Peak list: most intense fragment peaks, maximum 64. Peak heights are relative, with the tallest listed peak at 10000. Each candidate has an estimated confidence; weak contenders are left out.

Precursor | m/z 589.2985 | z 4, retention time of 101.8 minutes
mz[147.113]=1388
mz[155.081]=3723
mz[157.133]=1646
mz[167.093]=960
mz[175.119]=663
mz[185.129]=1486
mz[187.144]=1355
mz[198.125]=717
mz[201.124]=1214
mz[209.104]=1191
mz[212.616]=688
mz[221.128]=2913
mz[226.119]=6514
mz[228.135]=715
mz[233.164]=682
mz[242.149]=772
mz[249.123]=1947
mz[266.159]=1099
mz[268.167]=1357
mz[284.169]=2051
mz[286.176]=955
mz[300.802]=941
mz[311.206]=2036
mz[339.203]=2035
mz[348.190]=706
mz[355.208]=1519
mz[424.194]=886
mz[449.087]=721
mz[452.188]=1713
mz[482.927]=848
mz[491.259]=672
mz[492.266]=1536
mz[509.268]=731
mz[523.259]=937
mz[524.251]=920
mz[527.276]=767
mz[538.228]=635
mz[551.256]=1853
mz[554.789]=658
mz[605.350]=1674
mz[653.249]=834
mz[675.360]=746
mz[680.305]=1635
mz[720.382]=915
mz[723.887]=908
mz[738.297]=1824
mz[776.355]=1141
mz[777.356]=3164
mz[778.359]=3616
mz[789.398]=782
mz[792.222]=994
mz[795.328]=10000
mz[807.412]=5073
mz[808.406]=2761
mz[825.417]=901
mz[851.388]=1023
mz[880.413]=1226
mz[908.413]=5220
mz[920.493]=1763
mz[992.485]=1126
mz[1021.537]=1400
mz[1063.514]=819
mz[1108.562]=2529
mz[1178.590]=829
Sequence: AADH[Carbamidomethyl]VEDLPGALSTLSDLHAHK (50%); else [Carbamidomethyl]-AADHVEDLPGALSTLSDLHAHK (20%)
The site of the modification is ambiguous.
Assigned peaks (best match): 147.113 is y1, 155.081 is internal-PG, 157.133 is internal-AL-CO, 185.129 is internal-AL, 201.124 is internal-LS, 209.104 is internal-HA, 226.119 is internal-PGA, 242.149 is internal-GAL, 266.159 is y2-H2O, 268.167 is internal-LPG, 284.169 is y2, 339.203 is internal-LPGA, 355.208 is y3, 424.194 is a4, 452.188 is b4, 482.927 is y14^3+, 492.266 is y4, 523.259 is a5, 538.228 is internal-DH[Carbamidomethyl]VE, 551.256 is b5, 554.789 is y10^2+, 605.350 is y5, 675.360 is y13^2+, 680.305 is b6, 720.382 is y6, 723.887 is y14^2+, 789.398 is y7-H2O, 795.328 is b7, 807.412 is y7, 880.413 is a8, 908.413 is b8, 920.493 is y8, 1021.537 is y9, 1108.562 is y10

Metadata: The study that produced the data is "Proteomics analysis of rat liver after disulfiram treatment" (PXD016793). Sample organism: Rattus norvegicus. Liver homogenized in sodium deoxycholate buffer, reduced/alkylated (TCEP, chloroacetamide), trypsin digested, SDB-RPS StageTip cleanup; nanoLC C18 120 min gradient, Q Exactive HF-X DDA top20 HCD positive mode; MaxQuant LFQ. Recorded for this sample: strain: Sprague-Dawley; material: liver; treatment: none (standard diet alone); dose: 0 mg/kg body weight; medium: standard diet; time: 12 weeks. Enzyme: trypsin. Fragmentation mode: HCD.